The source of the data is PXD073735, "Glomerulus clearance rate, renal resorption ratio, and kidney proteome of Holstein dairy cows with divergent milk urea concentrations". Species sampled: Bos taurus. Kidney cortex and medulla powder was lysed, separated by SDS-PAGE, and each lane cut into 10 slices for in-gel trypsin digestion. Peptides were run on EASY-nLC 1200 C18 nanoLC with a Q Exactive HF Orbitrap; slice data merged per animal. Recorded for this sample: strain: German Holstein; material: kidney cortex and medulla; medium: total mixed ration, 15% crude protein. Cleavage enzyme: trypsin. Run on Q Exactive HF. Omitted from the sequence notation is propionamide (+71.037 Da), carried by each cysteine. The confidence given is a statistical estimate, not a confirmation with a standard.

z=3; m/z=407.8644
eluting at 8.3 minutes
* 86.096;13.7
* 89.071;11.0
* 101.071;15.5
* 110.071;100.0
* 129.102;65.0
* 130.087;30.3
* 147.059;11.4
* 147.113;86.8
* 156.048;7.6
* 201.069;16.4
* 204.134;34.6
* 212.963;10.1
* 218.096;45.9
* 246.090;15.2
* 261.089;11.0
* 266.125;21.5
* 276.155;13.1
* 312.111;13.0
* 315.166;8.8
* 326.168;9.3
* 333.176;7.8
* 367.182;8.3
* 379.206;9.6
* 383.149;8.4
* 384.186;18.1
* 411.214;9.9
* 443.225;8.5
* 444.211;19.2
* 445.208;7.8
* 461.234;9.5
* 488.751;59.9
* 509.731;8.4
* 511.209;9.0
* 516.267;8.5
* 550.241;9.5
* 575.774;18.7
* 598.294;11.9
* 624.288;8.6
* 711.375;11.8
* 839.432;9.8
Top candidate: ACHQLHQEGK
Match confidence: 99%
Could also be: -
Formula: C50H80N18O16S | Backbone bonds with an ion: 9 of 9 | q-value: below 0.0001 | Observed mass: 1220.571 Da | Residues the ladder does not order: none
What each peak is:
mz,ion
86.096,Imm-L/I
101.071,Imm-Q
110.071,Imm-H
129.102,y1-H2O
130.087,y1-NH3
147.113,y1
204.134,y2
218.096,a2
246.090,b2
266.125,internal-HQ
312.111,internal-CH
315.166,y3-H2O
326.168,y8^3
333.176,y3
379.206,internal-HQL
383.149,b3
384.186,y9^3
411.214,y7-H2O^2
443.225,y4-H2O
444.211,y4-NH3
445.208,b7^2
461.234,y4
488.751,y8^2
509.731,b8^2
511.209,b4
516.267,internal-HQLH
575.774,y9^2
598.294,y5
624.288,b5
711.375,y6
839.432,y7